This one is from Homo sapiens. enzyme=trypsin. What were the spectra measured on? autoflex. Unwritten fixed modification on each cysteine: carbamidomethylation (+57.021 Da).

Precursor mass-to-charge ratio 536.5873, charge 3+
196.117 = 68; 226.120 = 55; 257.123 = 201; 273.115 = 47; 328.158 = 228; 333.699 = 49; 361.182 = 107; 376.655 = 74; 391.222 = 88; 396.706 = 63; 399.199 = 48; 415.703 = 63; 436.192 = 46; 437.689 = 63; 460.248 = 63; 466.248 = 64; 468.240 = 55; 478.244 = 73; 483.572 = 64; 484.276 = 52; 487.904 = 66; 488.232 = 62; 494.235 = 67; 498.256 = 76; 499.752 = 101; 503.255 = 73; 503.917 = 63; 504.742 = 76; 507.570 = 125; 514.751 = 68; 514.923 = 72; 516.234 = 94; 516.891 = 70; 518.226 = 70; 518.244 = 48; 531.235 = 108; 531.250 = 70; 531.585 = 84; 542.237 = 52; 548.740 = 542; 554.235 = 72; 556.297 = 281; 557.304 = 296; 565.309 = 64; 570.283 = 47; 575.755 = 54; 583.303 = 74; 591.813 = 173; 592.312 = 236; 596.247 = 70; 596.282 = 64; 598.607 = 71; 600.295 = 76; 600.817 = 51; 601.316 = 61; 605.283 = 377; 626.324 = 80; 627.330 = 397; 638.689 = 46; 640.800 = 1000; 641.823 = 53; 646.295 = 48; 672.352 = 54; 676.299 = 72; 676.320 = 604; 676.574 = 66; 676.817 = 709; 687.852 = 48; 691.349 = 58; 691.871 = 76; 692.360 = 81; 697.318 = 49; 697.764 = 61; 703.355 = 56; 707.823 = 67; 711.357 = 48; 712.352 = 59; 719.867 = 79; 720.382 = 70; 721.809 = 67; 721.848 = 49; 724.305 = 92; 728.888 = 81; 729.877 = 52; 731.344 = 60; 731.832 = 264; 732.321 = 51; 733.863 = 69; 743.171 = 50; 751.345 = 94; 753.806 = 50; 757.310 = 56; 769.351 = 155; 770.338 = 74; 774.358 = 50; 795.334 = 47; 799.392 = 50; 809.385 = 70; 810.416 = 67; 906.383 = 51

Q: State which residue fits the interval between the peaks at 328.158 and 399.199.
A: Observed difference: 71.041. Matching residue: alanine (A). Residue mass: 71.037.

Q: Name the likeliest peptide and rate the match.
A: AGQAALSERS[+79.9663]PVADR
Posterior probability: 95%
Next best: AGQAALS[+79.9663]ERSPVADR (5%)
The doubt is over which residue is modified.

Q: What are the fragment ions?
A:
- 361.182: y3
- 460.248: y4
- 557.304: y5
- 724.305: y6
- 548.740: y9^2
- 605.283: y10^2
- 640.800: y11^2
- 676.320: y12^2
- 257.123: b3
- 328.158: b4
- 399.199: b5
- 273.115: y2-NH3
- 626.324: y6-H3PO4
- 499.752: y9-H3PO4^2
- 556.297: y10-H3PO4^2
- 596.282: y10-H2O^2
- 591.813: y11-H3PO4^2
- 627.330: y12-H3PO4^2
- 731.344: y13-H2O^2
- 731.832: y13-NH3^2
- 719.867: y14-H3PO4^2
- 592.312: y11-H3PO4^2 isotope
- 676.817: y12^2 isotope

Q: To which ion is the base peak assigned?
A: The peak at m/z 640.800 is y11^2: the last 11 residues (ALSERSPVADR), charge 2+.

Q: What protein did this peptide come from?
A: E3 ubiquitin-protein ligase TTC3 (TTC3, P53804), residues 1810 to 1824.

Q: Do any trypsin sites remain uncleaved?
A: The sequence shows 1: after R9.